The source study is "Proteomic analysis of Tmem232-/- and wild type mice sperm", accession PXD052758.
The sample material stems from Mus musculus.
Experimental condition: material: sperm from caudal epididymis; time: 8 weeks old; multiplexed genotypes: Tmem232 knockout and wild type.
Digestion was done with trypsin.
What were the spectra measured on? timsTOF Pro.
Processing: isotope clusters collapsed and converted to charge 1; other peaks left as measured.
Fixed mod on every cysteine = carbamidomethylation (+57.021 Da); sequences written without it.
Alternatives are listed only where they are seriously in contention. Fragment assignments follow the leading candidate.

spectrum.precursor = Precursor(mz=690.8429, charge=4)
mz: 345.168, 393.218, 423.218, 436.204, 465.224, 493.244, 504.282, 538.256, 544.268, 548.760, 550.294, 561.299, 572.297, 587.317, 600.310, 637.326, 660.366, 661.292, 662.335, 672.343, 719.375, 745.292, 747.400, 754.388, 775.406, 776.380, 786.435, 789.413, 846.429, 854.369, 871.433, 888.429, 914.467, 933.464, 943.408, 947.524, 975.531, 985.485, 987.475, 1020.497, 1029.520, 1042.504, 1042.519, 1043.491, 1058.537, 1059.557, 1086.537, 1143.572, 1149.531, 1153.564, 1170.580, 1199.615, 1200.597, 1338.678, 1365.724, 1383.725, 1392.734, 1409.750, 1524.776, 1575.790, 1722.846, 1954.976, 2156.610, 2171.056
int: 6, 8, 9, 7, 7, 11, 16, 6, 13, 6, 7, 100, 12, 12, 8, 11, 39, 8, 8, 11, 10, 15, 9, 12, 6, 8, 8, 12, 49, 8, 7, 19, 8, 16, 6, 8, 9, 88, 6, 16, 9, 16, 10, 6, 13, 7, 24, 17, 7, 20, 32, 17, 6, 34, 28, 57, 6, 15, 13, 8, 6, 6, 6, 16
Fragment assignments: 504.282 y4, 561.299 y5, 660.366 y6, 789.413 y7, 846.429 y8, 933.464 y9, 1020.497 y10, 1149.531 y11, 672.343 b6, 393.218 b7^2, 914.467 b8, 1042.519 b9, 1170.580 b10, 423.218 b11^3, 1338.678 b12, 719.375 b13^2, 1524.776 b14, 544.268 y5-17, 1153.564 b10-17, 754.388 b14-17^2, 1722.846 b16-18
Top hit: KVGHYSLEQQPAVSSESSGEVGSLER (very strong, 99%)
Molecular formula: C116H186N34O44
Intensity explained: 44%
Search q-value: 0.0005
Protein match: Leucine rich repeat containing 37A (Lrrc37a, B1AWG4)
Location: 445-470
Organism: Mus musculus
Measured neutral mass: 2759.342 Da